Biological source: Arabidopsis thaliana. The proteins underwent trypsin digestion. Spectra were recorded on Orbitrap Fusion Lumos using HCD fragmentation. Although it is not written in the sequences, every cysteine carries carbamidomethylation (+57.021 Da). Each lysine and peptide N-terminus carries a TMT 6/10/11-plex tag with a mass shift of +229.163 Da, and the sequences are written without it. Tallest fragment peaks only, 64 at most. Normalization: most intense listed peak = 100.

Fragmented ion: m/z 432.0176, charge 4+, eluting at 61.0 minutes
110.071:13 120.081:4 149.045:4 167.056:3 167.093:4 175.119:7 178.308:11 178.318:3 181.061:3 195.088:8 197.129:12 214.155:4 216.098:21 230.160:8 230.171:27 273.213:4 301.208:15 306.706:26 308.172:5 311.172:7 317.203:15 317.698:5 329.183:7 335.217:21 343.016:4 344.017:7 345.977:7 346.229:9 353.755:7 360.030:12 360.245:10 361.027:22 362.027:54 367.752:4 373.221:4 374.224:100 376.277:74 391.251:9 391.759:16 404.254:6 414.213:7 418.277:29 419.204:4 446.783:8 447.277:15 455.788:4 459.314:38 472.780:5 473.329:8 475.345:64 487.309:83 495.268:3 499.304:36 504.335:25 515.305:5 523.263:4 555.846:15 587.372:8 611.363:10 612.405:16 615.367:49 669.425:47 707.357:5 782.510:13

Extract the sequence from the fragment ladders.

Charge 4+ and m/z 432.0176 put the neutral mass of the precursor at 1724.041 Da.

y ladder (C-terminus first), start = water + proton (19.018):
y1 376.277: +357.259 = K(+229.16)
y2 475.345: +99.068 = V
y3 612.405: +137.060 = H
y4 669.425: +57.020 = G
y5 782.510: +113.085 = L/I
Gap between the last y ion and the whole peptide (MH+): 942.54 = a stretch that the mass alone does not identify

b series, N-terminal end first, starting from the mass of a proton (1.007):
b1 317.203: +316.196 = S with the terminal +229.16
b2 374.224: +57.021 = G
b3 487.309: +113.085 = L/I
b4 615.367: +128.058 = Q

Given the precursor mass, the b ion at 615.367 and the y ion at 782.510 break bonds that are 328.18 apart: a stretch that the mass alone does not identify

These singly charged ions give only part of the sequence: SGLQ[328.18]LGHVK. I and L are not distinguished.

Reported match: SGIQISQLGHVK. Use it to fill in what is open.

328.18 Da is ISQ, whose residues add up to 328.175.
Calculated mass 1724.035 Da; observed 1724.041 Da.

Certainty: 99%
Annotation: 110.071 Imm-H, 167.093 internal-GH-28, 195.088 internal-GH, 216.098 internal-SQ, 230.171 whole tag, 306.706 y3^2, 308.172 internal-LGH, 311.172 internal-QIS-18, 317.203 b1, 329.183 internal-QIS, 335.217 y4^2, 346.229 a2, 374.224 b2, 376.277 y1, 391.759 y5^2, 447.277 y6-17^2, 455.788 y6^2, 459.314 a3, 475.345 y2, 487.309 b3, 499.304 y7^2, 555.846 y8^2, 587.372 a4, 611.363 y9-17^2, 612.405 y3, 615.367 b4, 669.425 y4, 782.510 y5